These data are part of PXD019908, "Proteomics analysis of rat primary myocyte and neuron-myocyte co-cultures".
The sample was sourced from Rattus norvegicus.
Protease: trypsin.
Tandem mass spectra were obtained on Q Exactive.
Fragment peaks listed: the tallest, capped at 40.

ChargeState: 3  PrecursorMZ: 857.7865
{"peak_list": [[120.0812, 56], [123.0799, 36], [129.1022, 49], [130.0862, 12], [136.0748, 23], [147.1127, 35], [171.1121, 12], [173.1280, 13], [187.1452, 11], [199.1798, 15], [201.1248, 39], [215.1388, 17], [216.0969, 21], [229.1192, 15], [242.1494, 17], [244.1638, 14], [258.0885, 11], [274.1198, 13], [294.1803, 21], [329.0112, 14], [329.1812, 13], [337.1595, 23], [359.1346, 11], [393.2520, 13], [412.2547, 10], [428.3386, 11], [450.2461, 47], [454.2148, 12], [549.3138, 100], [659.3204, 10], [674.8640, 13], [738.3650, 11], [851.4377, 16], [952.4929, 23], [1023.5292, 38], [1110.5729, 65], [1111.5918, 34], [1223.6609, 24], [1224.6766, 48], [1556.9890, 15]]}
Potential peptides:
1. AQHIVPC(+57.02)TISQLLSATLTDEVFK: very strong
Modifications: carbamidomethylation on C7
Precursor error: -1.5 ppm
Intensity explained: 72%
Cleavages seen: 12 of 22
Source protein: Replication protein A 32 kDa subunit (Rpa2, Q63528)
Taxon: Rattus norvegicus
Observed mass: 2570.338 Da
Order not fixed by the main ion series: A1-H3, P6-L12, T18-E20
Fragment assignments:
m/z 147.11: y_1
m/z 294.18: y_2
m/z 393.25: y_3
m/z 738.37: y_6
m/z 851.44: y_7
m/z 952.49: y_8
m/z 1023.53: y_9
m/z 1110.57: y_10
m/z 1223.66: y_11
m/z 337.16: b_3
m/z 450.25: b_4
m/z 549.31: b_5
m/z 674.86: b_12(2+)
m/z 129.10: y_1-H2O
m/z 130.09: y_1-NH3
m/z 173.13: internal IS-CO
m/z 187.15: internal TI-CO
m/z 201.12: internal IS
m/z 215.14: internal TI
m/z 216.10: internal SQ
m/z 229.12: internal EV
m/z 242.15: internal QL
m/z 258.09: internal PC(+57.02)
m/z 329.18: internal ISQ
m/z 120.08: Imm-F